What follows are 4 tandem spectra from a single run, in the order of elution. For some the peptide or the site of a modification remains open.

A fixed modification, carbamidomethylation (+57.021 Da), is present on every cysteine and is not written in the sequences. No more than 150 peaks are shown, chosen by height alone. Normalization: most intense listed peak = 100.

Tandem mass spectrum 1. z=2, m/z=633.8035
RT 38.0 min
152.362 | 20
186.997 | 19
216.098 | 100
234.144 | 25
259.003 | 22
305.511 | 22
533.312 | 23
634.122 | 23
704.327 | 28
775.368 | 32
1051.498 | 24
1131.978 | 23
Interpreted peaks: 234.144 y2+ +SK, 704.327 y6+, 775.368 y7+ +A, 1051.498 y9+ +LY, 216.098 b2+ +TN
Matches:
1. TNLYAYGSYSK [fairly high]
Backbone bonds with an ion: 4 of 10
Taxon: Alcaligenes xylosoxydans

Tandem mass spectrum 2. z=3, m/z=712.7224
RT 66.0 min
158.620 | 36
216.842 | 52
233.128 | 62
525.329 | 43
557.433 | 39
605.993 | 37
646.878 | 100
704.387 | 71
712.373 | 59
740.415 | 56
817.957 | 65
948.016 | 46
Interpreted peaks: 525.329 y10++, 646.878 y13++ +AGD, 704.387 y14++ +D, 817.957 y17++ +GVA, 948.016 y19++ +PY
Matches:
1. AGLPYGVADAGDIPALGRPVAR [low]

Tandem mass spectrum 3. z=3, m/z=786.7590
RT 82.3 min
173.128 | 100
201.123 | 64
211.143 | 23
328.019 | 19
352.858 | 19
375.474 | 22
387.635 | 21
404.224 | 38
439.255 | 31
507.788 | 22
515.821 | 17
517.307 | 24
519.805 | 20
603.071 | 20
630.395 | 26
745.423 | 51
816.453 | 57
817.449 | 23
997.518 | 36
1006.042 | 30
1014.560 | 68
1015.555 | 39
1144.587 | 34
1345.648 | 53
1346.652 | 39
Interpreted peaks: 404.224 y3+ +TQR, 517.307 y4+ +L, 630.395 y5+ +L, 745.423 y6+ +D, 816.453 y7+ +A, 1014.560 y9+ +PT, 507.788 y9++, 1345.648 y12+ +SDE, 1006.042 y18++, 201.123 b2+ +SI, 997.518 y9-NH3+, 173.128 a2+, 211.143 int. PL, 439.255 int. PLLD, 1015.555 y9+ M+1, 1346.652 y12+ M+1
Matches:
1. SIFPLLDKVSDEPTADLLTQR [fairly high]
Backbone bonds with an ion: 9 of 20

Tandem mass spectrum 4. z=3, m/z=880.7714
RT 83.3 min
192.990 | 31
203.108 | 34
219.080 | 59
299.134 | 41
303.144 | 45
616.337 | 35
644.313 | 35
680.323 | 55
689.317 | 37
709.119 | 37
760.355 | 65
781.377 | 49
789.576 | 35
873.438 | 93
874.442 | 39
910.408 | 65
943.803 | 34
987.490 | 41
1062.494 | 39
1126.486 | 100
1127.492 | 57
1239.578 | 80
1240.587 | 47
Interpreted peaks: 680.323 y6+, 781.377 y7+ +T, 1126.486 y10+ +SEE, 1239.578 y11+ +I, 219.080 b2+ +AM(ox), 689.317 b6+, 760.355 b7+ +A, 873.438 b8+ +I, 1062.494 y10-CH4SO+, 874.442 b8+ M+1, 1127.492 y10+ M+1, 1240.587 y11+ M+1
Matches:
1. AM(ox)LEDIAILTGGTVISEETGM(ox)SLEK [fairly high]
Backbone bonds with an ion: 8 of 24
Taxon: Alcaligenes xylosoxydans

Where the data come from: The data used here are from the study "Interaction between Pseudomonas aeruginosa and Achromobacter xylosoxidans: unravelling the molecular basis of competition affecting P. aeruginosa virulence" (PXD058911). Species listed for the study: Pseudomonas aeruginosa and Achromobacter xylosoxidans. The study examines how interaction with Achromobacter xylosoxidans reduces the virulence of Pseudomonas aeruginosa, using label-free proteomics. Proteins were run briefly into SDS-PAGE, excised as a single band, trypsin-digested, and the peptides analysed label-free by LC-MS/MS on a Q Exactive HF. The protease here was trypsin. MS instrument: Q Exactive HF.